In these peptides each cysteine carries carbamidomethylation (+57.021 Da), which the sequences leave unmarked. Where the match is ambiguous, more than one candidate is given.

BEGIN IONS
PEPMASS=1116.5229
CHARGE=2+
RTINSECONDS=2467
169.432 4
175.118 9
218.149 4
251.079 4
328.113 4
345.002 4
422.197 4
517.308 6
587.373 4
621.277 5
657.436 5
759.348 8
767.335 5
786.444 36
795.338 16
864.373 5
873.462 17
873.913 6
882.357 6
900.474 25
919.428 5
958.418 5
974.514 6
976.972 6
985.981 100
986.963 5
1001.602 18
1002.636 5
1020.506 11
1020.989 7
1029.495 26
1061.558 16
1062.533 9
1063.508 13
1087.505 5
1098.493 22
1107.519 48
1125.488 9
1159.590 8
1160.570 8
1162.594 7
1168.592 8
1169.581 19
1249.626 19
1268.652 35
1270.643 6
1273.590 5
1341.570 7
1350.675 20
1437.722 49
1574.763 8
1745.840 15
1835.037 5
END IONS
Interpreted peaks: y21++ = 985.981; y14+ = 1437.722; parent-H2O++ = 1107.519; y7+ = 786.444; y22++ = 1029.495; y13+ = 1350.675; y12+ = 1249.626; y8+ = 873.462; y10+ = 1061.558; b10+ = 795.338; y18+ = 1745.840; y22-H2O++ = 1020.506; y1+ = 175.118; y15+ = 1574.763; y11+ = 1162.594; b16-H2O+ = 1341.570; y22-NH3++ = 1020.989; y21-H2O++ = 976.972; y9+ = 974.514; y4+ = 517.308; b11+ = 882.357; a10+ = 767.335; b11-H2O+ = 864.373
Hits:
1. SSSPGAGGGHSTSTSTSPATTLQR (99%)
PTMs: none; Formula: C88H146N30O38; Calculated mass: 2231.0414 Da; Mass error: -4.6 ppm; Explained intensity: 63%; Bonds covered: 14 of 23; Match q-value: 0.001; Precursor neutral mass: 2231.031 Da

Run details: Sample origin: Mus musculus. Sample conditions: genotype: wild type. The digestion used trypsin. Fragmentation: HCD; instrument: Q Exactive Plus.